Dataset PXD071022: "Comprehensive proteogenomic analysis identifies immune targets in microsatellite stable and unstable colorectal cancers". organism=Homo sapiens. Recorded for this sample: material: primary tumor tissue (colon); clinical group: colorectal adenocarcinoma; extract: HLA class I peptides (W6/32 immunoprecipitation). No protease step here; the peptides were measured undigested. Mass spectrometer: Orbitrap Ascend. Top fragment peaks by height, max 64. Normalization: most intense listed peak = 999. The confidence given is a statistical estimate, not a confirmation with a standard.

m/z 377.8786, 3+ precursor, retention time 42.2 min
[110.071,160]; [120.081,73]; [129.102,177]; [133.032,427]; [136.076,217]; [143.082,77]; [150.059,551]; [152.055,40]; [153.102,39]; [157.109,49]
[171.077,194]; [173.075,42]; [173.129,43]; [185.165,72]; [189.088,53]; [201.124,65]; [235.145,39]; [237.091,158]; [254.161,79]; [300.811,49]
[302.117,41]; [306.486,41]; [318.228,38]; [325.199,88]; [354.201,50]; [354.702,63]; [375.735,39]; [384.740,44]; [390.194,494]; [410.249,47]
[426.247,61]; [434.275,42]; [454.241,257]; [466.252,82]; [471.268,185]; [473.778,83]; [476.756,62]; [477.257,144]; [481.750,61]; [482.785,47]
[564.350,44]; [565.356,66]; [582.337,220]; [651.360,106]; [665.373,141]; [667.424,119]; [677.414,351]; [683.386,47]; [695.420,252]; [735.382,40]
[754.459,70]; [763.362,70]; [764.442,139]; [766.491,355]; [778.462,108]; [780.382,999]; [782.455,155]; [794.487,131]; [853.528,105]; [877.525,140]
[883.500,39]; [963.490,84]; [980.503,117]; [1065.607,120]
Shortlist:
1. RPAEKLVTSM (near certain, 99%)
Modified residues: none
Molecular formula: C48H86N14O15S
Monoisotopic mass: 1130.6118 Da
Explained intensity: 33%
Bond coverage: 8 of 9
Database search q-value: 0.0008
Source protein: Laminin subunit beta-3 (LAMB3, Q13751)
Location: 1023-1032
Organism: Homo sapiens
Precursor neutral mass: 1130.614 Da
What each peak is:
mz,ion
150.059,y1
237.091,y2
254.161,b2
325.199,b3
426.247,a4
454.241,b4
482.785,b9-H2O²⁺
582.337,b5
667.424,a6
677.414,b6-H2O
695.420,b6
766.491,a7
794.487,b7
877.525,b8-H2O